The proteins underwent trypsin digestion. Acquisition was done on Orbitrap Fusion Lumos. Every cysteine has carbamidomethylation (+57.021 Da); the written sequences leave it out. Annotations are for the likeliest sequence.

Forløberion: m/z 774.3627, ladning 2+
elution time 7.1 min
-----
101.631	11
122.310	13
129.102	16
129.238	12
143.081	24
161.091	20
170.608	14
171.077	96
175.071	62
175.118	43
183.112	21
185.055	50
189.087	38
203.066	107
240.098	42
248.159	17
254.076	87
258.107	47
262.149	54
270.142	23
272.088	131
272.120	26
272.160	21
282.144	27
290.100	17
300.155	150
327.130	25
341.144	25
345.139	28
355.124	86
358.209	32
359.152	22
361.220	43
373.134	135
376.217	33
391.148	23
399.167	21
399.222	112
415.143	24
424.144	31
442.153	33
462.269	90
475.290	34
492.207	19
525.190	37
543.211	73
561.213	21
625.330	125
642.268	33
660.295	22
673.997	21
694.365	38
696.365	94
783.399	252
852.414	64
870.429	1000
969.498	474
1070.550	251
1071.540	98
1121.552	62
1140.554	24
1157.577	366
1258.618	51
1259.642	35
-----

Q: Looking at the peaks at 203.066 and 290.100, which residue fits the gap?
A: The separation is 87.034, consistent with serine (S) at residue mass 87.032.

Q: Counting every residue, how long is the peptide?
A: 15 residues.

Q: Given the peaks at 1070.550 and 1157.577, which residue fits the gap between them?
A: The residue matching the gap of 87.027 is serine (S), residue mass 87.032.

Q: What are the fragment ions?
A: 175.118 y1 +R, 262.149 y2 +S, 361.220 y3 +V, 462.269 y4 +T, 625.330 y5 +Y, 696.365 y6 +A, 783.399 y7 +S, 870.429 y8 +S, 969.498 y9 +V, 1070.550 y10 +T, 1157.577 y11 +S, 1258.618 y12 +T, 203.066 b2 +DS, 290.100 b3 +S, 391.148 b4 +T, 852.414 y8-H2O, 1140.554 y11-NH3, 185.055 b2-H2O, 272.088 b3-H2O, 373.134 b4-H2O, 561.213 b6-H2O, 660.295 b7-H2O, 175.071 a2, 161.091 internal-ST-CO, 171.077 internal-ST-H2O, 189.087 internal-ST

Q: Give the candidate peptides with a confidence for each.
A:
#1 DSSTSTVSSAYTVSR	0.95